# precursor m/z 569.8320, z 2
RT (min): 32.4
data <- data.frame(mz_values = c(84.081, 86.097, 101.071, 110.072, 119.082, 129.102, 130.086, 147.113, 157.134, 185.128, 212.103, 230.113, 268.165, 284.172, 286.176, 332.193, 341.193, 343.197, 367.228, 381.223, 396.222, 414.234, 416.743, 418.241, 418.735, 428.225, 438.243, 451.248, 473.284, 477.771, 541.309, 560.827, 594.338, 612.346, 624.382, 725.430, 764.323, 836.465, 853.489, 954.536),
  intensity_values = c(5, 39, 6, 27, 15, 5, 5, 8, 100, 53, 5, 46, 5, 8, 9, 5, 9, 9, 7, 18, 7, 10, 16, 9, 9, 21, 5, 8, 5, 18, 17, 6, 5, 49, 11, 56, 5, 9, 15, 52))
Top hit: AITQLALSGHK (confidence 0.99)
PTMs: none | Molecular formula: C50H87N15O15 | Calculated mass: 1137.6506 Da | Cleavages seen: 9 of 10 | Order taken from the database: A1-I2
Ions assigned: 147.113 [y1], 284.172 [y2], 341.193 [y3], 428.225 [y4], 541.309 [y5], 612.346 [y6], 725.430 [y7], 853.489 [y8], 954.536 [y9], 477.771 [y9^2], 185.128 [b2], 286.176 [b3], 414.234 [b4], 129.102 [y1-H2O], 130.086 [y1-NH3], 594.338 [y6-H2O], 836.465 [y8-NH3], 418.241 [y8-H2O^2], 418.735 [y8-NH3^2], 268.165 [b3-H2O], 396.222 [b4-H2O], 157.134 [a2], 560.827 [precursor-H2O^2], 212.103 [internal-TQ-H2O], 230.113 [internal-TQ], 343.197 [internal-ITQ], 84.081 [immonium K-NH3], 86.097 [immonium L/I], 101.071 [immonium Q], 110.072 [immonium H]

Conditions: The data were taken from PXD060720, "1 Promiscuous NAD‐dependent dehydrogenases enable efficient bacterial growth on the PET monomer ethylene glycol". Origin (species): Paracoccus denitrificans SD1. Conditions of this sample: material: cells. enzyme=trypsin. Measured on Orbitrap Exploris 480 (HCD).